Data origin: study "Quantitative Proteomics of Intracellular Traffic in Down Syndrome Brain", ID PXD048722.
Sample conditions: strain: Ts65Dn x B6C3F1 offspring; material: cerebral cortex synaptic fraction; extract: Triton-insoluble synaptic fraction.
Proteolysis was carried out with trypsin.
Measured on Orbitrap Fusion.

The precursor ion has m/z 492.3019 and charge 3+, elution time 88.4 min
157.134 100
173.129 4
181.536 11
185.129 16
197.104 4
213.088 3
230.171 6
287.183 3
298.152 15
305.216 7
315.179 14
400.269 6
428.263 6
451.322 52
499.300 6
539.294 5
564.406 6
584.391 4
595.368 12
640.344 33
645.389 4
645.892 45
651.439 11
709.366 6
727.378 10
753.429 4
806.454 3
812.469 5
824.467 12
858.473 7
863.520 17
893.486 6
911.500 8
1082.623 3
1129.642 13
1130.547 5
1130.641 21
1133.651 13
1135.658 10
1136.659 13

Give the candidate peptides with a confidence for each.
1. AITGRIPDSLK(+304.21) - 99%

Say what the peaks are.
157.134: a2; 185.129: b2; 213.088: internal PD; 305.216: cleaved tag; 315.179: internal TGR; 428.263: internal ITGR; 451.322: y1; 499.300: b5; 564.406: y2; 595.368: y8²⁺; 645.892: y9²⁺; 651.439: y3; 806.454: b8-H2O; 824.467: b8; 863.520: y5; 893.486: b9-H2O; 911.500: b9

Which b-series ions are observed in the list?
b2, b5, b8 and b9.

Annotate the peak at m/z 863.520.
The peak at m/z 863.520 comes from y5, that is, the last 5 residues (PDSLK), charge 1+.